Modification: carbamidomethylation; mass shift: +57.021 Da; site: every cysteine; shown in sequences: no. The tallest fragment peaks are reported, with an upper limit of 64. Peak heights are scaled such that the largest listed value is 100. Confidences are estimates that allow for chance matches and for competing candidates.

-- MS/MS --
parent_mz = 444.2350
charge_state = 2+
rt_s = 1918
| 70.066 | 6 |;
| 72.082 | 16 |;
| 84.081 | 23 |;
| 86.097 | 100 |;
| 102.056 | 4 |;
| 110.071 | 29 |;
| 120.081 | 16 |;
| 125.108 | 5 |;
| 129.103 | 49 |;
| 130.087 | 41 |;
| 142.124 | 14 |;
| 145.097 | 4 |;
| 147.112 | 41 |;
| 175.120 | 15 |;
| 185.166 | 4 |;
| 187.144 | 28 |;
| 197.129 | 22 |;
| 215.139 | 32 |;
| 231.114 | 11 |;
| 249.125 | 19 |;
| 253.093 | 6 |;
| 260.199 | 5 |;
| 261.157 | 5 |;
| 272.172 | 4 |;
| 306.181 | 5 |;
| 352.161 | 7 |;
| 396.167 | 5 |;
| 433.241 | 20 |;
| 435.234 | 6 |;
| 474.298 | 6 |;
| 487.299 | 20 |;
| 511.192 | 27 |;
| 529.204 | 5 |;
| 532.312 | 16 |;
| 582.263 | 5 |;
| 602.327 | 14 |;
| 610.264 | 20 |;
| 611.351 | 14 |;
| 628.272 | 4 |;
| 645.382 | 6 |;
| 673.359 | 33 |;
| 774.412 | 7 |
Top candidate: EFHDVLK
Confidence: 0.99
Molecular formula: C41H62N10O12
Share of listed intensity explained: 62%
Backbone bonds with an ion: 5 of 6
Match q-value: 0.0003
Measured neutral mass: 886.455 Da
Residues whose order the peaks leave open: E1-F2
Annotated peaks:
- 147.112: y1
- 260.199: y2
- 474.298: y4
- 611.351: y5
- 306.181: y5 2+
- 529.204: b4
- 628.272: b5
- 129.103: y1-H2O
- 130.087: y1-NH3
- 396.167: b3-H2O
- 511.192: b4-H2O
- 610.264: b5-H2O
- 102.056: a1
- 249.125: a2
- 435.234: p-H2O 2+
- 253.093: internal HD
- 352.161: internal HDV
- 72.082: imm. V
- 84.081: imm. K-NH3
- 86.097: imm. L/I
- 110.071: imm. H
- 120.081: imm. F

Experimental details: This one is from Microbacterium sp. The sample: strain: Viu2A. Digest: trypsin. Note that the instrument was Q Exactive HF.